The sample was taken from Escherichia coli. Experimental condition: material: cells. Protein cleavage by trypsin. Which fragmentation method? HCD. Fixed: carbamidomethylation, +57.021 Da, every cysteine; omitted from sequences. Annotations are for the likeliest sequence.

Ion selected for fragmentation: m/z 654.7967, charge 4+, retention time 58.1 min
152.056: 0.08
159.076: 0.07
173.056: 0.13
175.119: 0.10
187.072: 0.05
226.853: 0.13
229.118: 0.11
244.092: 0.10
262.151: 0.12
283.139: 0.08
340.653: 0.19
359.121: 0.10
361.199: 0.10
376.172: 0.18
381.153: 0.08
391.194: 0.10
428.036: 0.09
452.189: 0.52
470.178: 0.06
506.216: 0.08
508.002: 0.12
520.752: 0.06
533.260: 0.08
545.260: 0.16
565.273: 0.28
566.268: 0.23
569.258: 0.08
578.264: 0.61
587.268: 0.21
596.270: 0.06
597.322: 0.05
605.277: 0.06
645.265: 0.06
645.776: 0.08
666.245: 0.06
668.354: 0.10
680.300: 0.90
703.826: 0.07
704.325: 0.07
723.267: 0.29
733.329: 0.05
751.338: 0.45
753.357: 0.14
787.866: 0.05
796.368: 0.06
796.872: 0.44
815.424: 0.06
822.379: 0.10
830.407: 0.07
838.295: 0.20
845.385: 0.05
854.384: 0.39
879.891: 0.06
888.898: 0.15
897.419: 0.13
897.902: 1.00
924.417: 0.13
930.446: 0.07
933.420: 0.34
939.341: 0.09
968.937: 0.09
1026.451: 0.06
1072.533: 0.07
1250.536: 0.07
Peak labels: 175.119 is y1; 262.151 is y2; 391.194 is y3; 506.216 is y4; 666.245 is y5; 723.267 is y6; 838.295 is y7; 939.341 is y8; 470.178 is y8(2+); 1250.536 is y11; 703.826 is y12(2+); 753.357 is y13(2+); 796.872 is y14(2+); 854.384 is y15(2+); 897.902 is y16(2+); 933.420 is y17(2+); 968.937 is y18(2+); 1026.451 is y19(2+); 381.153 is b4; 452.189 is b5; 565.273 is b6; 283.139 is b6(2+); 680.300 is b7; 340.653 is b7(2+); 751.338 is b8; 376.172 is b8(2+); 822.379 is b9; 704.325 is b21(3+); 787.866 is y14-H2O(2+); 845.385 is y15-H2O(2+); 888.898 is y16-H2O(2+); 924.417 is y17-H2O(2+); 733.329 is b8-H2O; 830.407 is b17-H2O(2+); 159.076 is int. AS; 173.056 is int. GD; 187.072 is int. DA; 229.118 is int. LD; 244.092 is int. GDA
Likeliest peptide: HGDAALDAASDSVRPLTTN(deam)GCDESR 99%
Modified residues: deamidation on N19; Formula: C103H166N34O44S; Calculated mass: 2615.1518 Da; Share of listed intensity explained: 72%; Cleavages seen: 19 of 24; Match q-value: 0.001; Taxon: Escherichia coli; Observed mass: 2615.158 Da; Order taken from the database: H1-A4, P15-T17